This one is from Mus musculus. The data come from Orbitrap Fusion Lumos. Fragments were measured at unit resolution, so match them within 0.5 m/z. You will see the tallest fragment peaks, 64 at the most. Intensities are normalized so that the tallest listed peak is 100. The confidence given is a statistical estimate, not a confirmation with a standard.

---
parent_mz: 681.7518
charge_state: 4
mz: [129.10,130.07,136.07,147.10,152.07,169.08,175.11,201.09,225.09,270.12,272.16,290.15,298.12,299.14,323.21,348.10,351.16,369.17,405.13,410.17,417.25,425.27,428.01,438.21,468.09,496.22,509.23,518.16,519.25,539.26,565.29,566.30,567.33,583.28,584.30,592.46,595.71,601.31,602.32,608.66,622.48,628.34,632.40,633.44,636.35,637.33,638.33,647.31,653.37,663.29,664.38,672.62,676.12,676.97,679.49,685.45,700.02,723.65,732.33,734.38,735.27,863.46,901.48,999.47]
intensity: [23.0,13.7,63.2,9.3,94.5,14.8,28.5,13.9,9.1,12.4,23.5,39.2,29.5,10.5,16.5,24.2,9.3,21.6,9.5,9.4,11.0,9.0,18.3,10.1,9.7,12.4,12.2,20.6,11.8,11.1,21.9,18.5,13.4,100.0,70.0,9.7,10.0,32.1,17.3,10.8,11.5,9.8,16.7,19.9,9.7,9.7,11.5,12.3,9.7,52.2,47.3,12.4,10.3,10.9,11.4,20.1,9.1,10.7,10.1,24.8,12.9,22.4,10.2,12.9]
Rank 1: EGEAAGGDHET(ph)ESTS(ph)DKETDIDDR, probability 35% / EGEAAGGDHETES(ph)TS(ph)DKETDIDDR, probability 25% / EGEAAGGDHET(ph)ES(ph)TSDKETDIDDR, probability 15% / EGEAAGGDHETEST(ph)S(ph)DKETDIDDR, probability 10%
Localization is not certain.
Neutral mass: 2722.978 Da
Peak labels (first sequence): b2-H2O (169.08); y1 (175.11); y2-H2O (272.16); y2 (290.15); b3-H2O (298.12); b4-H2O (369.17); y3 (405.13); y8²⁺ (496.22); y4 (518.16); b12-H3PO4²⁺ (583.28); b12²⁺ (632.40); y5 (633.44); y10²⁺ (637.33); y6 (734.38); y6 iso1 (735.27); y7 (863.46)